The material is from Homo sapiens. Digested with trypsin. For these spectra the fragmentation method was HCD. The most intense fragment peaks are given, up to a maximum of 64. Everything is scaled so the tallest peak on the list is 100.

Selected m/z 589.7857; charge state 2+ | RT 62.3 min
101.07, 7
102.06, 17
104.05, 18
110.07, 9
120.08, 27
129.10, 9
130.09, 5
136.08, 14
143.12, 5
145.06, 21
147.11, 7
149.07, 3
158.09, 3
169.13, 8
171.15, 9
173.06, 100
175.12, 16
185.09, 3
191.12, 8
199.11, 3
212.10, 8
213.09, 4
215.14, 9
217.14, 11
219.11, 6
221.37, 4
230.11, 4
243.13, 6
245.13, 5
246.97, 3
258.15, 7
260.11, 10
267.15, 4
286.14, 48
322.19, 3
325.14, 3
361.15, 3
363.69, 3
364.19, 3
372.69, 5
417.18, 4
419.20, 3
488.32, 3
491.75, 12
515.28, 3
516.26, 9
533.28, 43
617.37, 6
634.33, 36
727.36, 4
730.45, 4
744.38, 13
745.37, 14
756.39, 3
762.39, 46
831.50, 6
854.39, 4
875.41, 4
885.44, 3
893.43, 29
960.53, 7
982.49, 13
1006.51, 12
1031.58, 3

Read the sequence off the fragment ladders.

From precursor m/z 589.7857 and charge 2+, the neutral mass comes to 1177.557 Da.

For the y series, read from the C-terminus and start from water plus a proton (19.018):
y1 175.12: +156.10 = R
y2 322.19: +147.07 = F
y4 533.28: +211.09 = tentatively N + P, order unknown
y5 634.33: +101.05 = T
y6 762.39: +128.06 = Q
y7 893.43: +131.04 = M
y8 1006.51: +113.08 = L/I
Final y -> MH+: 172.05 = tentatively D + G, order unknown

In the b series, reading runs from the N-terminus and begins at a proton (1.007):
b 173.06: +172.05 = tentatively D + G, order unknown
b 286.14: +113.08 = L/I
b 417.18: +131.04 = M

Putting the steps together: {172.05}LMQT{211.09}FR. This is not a full sequence. Each L may be isoleucine.

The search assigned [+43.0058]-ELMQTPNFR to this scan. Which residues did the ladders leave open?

172.05 = [+43.0058]-E (calculated 172.048)
211.09 = PN (calculated 211.096)
Whole peptide: calculated 1177.555 Da, measured 1177.557.

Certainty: 0.99
Peaks accounted for: 101.07 is immonium Q; 102.06 is immonium E; 104.05 is immonium M; 120.08 is immonium F; 145.06 is a(1); 158.09 is y(1)-17; 173.06 is b(1); 175.12 is y(1); 199.11 is int(TP); 212.10 is int(PN); 217.14 is int(LM-28); 230.11 is int(QT); 245.13 is int(LM); 258.15 is a(2); 260.11 is int(MQ); 267.15 is y(4)^2; 286.14 is b(2); 322.19 is y(2); 361.15 is int(MQT); 372.69 is y(6)-18^2; 417.18 is b(3); 419.20 is y(3)-17; 516.26 is y(4)-17; 533.28 is y(4); 634.33 is y(5); 744.38 is y(6)-18; 745.37 is y(6)-17; 762.39 is y(6); 875.41 is y(7)-18; 893.43 is y(7); 1006.51 is y(8)